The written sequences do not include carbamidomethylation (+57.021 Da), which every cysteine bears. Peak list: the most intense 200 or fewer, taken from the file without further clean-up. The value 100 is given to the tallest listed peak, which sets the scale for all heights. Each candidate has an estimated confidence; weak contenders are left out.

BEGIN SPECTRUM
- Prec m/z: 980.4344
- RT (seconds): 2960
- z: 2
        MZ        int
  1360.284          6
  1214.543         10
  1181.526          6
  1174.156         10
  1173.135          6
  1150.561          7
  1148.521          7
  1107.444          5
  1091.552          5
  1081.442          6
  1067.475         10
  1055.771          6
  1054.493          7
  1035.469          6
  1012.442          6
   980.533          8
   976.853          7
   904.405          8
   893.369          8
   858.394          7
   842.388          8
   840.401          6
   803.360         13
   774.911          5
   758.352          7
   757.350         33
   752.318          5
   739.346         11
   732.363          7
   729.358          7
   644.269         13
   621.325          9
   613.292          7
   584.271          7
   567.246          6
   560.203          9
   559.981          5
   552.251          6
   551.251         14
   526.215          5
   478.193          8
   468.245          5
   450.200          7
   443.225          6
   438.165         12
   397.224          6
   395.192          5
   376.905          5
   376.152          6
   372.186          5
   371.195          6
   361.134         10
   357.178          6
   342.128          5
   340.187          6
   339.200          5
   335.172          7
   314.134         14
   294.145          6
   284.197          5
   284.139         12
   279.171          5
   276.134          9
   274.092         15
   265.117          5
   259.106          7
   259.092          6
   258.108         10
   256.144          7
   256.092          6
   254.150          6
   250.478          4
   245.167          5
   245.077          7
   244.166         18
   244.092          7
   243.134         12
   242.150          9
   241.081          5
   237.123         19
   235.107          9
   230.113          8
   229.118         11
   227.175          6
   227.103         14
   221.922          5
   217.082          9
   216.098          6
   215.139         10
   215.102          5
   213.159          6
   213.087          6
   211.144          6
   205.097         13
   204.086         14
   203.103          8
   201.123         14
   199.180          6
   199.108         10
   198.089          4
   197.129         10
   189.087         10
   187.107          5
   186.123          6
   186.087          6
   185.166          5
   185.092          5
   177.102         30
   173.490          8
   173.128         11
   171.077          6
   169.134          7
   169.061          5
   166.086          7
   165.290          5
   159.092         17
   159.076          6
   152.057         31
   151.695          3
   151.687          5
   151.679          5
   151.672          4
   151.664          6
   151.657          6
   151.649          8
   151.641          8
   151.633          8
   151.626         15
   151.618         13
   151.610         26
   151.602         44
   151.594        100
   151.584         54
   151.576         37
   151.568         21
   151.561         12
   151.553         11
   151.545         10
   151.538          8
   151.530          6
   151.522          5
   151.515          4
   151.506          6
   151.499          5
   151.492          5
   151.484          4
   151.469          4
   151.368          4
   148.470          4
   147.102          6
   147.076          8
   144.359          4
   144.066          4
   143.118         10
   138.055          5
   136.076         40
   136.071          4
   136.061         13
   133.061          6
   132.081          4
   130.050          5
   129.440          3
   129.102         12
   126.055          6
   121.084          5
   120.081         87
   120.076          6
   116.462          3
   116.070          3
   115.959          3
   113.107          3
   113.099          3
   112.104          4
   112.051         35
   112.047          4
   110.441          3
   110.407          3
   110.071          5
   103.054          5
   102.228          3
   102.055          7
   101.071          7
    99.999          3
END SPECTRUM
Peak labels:
- 237.123: y2
- 294.145: y3
- 395.192: y4
- 567.246: y6
- 189.087: b2
- 361.134: b4
- 644.269: b6
- 757.350: b7
- 858.394: b8
- 276.134: y3-H2O
- 171.077: b2-H2O
- 739.346: b7-H2O
- 1012.442: b10-H2O
- 729.358: a7
- 120.081: Imm-F
- 136.076: Imm-Y
- 159.092: Imm-W
- 121.084: Imm-F iso1
- 758.352: b7 iso1
Likeliest peptide: STGDPWLTDGSYLDGTGFA
Confidence: very likely, 90%
Elemental formula: C87H122N20O32
Precursor error: +0.4 ppm
Intensity explained: 17%
Specificity: one end was not made by the enzyme
Order not shown by the fragments: S1-T2, G3-D4, P5-W6, D9-L13, D14-G15, F18-A19

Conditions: Material from Homo sapiens was analysed. Cleaved with trypsin. Run on Orbitrap Fusion, fragmented with HCD.